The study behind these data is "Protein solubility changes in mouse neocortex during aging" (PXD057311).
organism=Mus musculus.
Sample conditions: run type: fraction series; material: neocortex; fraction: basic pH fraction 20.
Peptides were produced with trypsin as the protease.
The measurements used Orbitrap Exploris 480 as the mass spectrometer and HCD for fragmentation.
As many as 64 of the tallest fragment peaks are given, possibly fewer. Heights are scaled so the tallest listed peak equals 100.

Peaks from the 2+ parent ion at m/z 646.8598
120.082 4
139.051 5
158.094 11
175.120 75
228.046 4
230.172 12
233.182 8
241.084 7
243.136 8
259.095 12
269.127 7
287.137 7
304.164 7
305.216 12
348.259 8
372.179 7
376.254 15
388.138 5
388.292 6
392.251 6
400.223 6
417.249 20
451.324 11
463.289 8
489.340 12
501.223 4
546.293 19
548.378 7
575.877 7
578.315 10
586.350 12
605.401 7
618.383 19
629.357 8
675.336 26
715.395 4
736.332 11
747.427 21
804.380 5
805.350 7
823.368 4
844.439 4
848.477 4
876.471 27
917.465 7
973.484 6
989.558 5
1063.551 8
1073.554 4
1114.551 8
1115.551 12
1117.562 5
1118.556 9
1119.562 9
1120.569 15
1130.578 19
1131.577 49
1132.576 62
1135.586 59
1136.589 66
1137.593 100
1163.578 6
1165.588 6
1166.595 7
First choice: [+304.2071]-ALEEELER
Estimated probability: 0.50
Next best: [+304.2071]-ALEEEIER (0.50)
Measured neutral mass: 1291.705 Da
Explained peaks for the leading candidate: 158.094 is y1-NH3, 175.120 is y1, 287.137 is y2-NH3, 304.164 is y2, 305.216 is intact tag, 348.259 is a1, 372.179 is int(LEE), 376.254 is b1, 388.138 is int(EEE), 400.223 is y3-NH3, 417.249 is y3, 489.340 is b2, 501.223 is int(LEEE), 546.293 is y4, 618.383 is b3, 675.336 is y5, 747.427 is b4, 804.380 is y6, 848.477 is a5, 876.471 is b5, 917.465 is y7, 989.558 is b6